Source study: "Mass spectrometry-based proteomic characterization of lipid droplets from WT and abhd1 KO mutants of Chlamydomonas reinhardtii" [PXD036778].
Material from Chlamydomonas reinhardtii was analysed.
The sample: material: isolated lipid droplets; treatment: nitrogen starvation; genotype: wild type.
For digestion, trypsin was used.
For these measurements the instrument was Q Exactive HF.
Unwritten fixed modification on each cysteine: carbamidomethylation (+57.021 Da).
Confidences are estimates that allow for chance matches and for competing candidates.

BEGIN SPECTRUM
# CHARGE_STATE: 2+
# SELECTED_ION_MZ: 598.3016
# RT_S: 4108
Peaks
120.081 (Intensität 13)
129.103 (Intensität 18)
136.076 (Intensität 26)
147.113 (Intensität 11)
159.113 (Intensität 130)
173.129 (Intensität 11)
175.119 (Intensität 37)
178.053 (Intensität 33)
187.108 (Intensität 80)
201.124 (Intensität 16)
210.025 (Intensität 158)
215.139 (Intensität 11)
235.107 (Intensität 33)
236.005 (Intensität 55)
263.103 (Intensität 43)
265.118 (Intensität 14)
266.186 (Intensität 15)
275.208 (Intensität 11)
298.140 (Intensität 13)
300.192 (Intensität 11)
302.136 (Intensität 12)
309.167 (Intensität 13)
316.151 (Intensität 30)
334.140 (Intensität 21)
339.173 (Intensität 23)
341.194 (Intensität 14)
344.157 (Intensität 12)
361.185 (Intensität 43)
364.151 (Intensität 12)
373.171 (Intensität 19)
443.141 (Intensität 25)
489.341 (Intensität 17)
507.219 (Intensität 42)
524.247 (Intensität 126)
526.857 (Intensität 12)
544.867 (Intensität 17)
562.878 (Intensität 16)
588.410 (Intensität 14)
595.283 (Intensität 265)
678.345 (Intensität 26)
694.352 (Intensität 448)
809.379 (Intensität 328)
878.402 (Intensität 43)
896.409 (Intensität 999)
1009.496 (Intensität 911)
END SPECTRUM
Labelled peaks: 175.119 = y1, 361.185 = y3, 524.247 = y4, 595.283 = y5, 694.352 = y6, 809.379 = y7, 896.409 = y8, 1009.496 = y9, 187.108 = b2, 300.192 = b3, 344.157 = y3-NH3, 507.219 = y4-NH3, 878.402 = y8-H2O, 159.113 = a2, 173.129 = LS-CO internal, 201.124 = LS internal, 235.107 = AY internal, 298.140 = LSD-H2O internal, 302.136 = SDV internal, 316.151 = LSD internal, 373.171 = SDVA internal, 136.076 = Y immonium
ID: SVLSDVAYGER
Probability correct: 99%
PTMs: none
Formula: C51H82N14O19
Share of listed intensity explained: 86%
Cleavages seen: 8 of 10
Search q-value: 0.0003